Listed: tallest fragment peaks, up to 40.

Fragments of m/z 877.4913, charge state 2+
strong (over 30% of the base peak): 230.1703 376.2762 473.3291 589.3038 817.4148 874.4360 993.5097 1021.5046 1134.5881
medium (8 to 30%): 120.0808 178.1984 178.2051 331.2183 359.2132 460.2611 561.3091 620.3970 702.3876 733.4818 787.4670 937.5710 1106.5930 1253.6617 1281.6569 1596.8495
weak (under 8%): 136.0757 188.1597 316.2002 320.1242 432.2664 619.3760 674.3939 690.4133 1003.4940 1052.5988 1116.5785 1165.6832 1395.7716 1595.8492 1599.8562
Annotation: {"y1": 376.28, "y2": 473.33, "y3": 620.40, "y4": 733.48, "y6": 937.57, "y7": 1052.60, "y8": 1165.68, "y10": 1395.77, "b1": 359.21, "b2": 460.26, "b3": 589.30, "b4": 702.39, "b5": 817.41, "b6": 874.44, "b7": 1021.50, "b8": 1134.59, "b9": 1281.66, "b7-H2O": 1003.49, "b8-H2O": 1116.58, "a1": 331.22, "a2": 432.27, "a3": 561.31, "a4": 674.39, "a7": 993.51, "a8": 1106.59, "a9": 1253.66, "internal N(+0.98)GF": 320.12, "immonium F": 120.08, "intact tag": 230.17}
Peptide: (+229.16)-ETEIN(+0.98)GFLFPK(+229.16) (confident, 99%)
Calculated monoisotopic mass: 1752.9704 Da
Matched intensity: 89%
Backbone bonds with an ion: 10 of 10
Species: Mus musculus
Measured neutral mass: 1752.968 Da
Order not fixed by the main ion series: none

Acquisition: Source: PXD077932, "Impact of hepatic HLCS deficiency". The sample derives from Mus musculus. Recorded for this sample: run type: fraction series; material: liver; genotype: Hlcs floxed; time: 24 h fasted; tmt mix: eGFP-injected control and iCre-injected Hlcs liver knockout; fraction: 4. enzyme=trypsin. The fragmentation method was HCD, and the measurements were made on Orbitrap Fusion Lumos.